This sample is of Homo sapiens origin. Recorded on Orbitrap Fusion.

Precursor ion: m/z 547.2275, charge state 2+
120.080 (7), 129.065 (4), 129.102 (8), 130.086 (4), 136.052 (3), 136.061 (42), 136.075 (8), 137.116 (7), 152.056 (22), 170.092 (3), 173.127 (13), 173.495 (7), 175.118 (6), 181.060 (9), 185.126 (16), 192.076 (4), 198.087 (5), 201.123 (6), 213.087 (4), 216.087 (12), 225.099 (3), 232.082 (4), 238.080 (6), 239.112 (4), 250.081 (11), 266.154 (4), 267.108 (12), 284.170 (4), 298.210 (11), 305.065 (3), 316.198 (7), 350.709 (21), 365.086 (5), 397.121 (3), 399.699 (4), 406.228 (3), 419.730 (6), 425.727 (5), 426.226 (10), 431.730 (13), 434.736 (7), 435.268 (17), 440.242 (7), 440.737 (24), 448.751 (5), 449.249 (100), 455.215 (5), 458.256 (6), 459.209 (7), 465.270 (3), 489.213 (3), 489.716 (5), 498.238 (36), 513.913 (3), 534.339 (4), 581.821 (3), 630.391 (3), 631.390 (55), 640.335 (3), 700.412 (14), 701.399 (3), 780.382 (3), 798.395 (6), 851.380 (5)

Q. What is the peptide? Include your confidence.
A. S[Phospho]QS[Phospho]PVHLR[Label:13C(6)15N(4)] (0.99)

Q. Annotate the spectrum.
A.
631.39  y5
498.24  precursor-H3PO4++
350.71  y6-H3PO4++
435.27  y3
185.13  y1
700.41  y6-H3PO4
298.21  y2
316.20  y5++
798.40  y6
198.09  b2-H3PO4
365.09  b3-H3PO4
455.22  y7-NH3++
399.70  y6++
534.34  y4
780.38  y6-H2O

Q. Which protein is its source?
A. Msx2-interacting protein (SPEN, Q96T58), residues 725 to 732.

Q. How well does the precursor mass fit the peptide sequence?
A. The mass error is +1.0 ppm, as the calculated m/z is 547.2270.

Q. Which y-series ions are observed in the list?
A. y1, y2, y3, y4, y5 and y6.